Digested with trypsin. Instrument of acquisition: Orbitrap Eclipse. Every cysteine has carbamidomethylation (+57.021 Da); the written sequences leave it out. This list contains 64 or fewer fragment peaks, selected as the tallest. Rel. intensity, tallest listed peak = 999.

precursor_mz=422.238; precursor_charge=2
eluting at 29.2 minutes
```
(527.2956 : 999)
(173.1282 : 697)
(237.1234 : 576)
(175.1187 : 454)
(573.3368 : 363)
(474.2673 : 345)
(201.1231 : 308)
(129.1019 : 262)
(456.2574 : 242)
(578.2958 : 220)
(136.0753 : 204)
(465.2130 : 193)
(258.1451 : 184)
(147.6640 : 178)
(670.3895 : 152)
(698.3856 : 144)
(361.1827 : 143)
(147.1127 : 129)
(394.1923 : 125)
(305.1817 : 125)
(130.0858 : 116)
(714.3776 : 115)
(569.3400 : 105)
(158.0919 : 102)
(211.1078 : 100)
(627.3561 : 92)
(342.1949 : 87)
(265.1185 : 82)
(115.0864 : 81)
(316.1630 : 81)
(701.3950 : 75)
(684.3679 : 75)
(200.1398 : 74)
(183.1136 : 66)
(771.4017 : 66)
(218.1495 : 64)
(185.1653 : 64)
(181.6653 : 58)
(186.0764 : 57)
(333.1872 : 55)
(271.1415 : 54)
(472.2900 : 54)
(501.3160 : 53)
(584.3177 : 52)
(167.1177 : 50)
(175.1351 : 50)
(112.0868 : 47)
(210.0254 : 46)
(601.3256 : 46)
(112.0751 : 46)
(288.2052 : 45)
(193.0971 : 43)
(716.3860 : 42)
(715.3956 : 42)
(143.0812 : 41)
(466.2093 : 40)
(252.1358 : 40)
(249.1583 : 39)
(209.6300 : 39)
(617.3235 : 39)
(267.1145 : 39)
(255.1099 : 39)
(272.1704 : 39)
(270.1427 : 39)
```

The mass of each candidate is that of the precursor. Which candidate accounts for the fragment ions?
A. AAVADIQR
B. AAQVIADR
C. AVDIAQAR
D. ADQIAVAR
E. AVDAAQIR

The answer is B, AAQVIADR.

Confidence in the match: 99%
Fragment assignments: 112.0868 [R-NH3 immonium]; 115.0864 [a(2)]; 143.0812 [b(2)]; 158.0919 [y(1)-NH3]; 175.1187 [y(1)]; 271.1415 [b(3)]; 342.1949 [y(6)-H2O(2+)]; 361.1827 [y(3)]; 456.2574 [y(4)-H2O]; 474.2673 [y(4)]; 573.3368 [y(5)]; 684.3679 [y(6)-NH3]; 701.3950 [y(6)]